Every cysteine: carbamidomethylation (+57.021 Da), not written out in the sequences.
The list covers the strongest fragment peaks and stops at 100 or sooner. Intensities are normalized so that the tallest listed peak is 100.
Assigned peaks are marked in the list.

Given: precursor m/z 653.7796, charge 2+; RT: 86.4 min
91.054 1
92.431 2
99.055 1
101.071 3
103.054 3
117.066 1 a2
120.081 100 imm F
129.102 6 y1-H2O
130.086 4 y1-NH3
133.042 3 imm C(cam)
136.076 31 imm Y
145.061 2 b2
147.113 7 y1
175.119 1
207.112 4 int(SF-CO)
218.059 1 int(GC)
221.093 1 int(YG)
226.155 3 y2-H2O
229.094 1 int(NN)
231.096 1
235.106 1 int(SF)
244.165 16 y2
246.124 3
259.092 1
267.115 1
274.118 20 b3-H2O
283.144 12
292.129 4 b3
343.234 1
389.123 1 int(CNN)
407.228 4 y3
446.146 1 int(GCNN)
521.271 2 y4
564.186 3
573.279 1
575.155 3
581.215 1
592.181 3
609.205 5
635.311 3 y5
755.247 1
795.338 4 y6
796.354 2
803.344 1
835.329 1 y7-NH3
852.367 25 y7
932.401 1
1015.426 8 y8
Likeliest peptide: GSFYGCNNYPK
How sure: firm, 99%
Precursor error: -0.1 ppm; Explained intensity: 83%; Bonds covered: 9 of 10; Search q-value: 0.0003; Protein match: DNA topoisomerase 1 (topA, P55991); Organism: Helicobacter pylori; Observed mass: 1305.545 Da

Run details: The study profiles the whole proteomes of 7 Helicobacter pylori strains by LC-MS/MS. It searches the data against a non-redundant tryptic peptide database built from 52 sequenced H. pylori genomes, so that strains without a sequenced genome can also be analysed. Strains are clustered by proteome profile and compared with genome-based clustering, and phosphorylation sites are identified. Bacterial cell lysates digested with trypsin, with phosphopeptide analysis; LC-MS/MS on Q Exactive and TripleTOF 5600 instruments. The sample: organism: Helicobacter pylori. Digested with trypsin.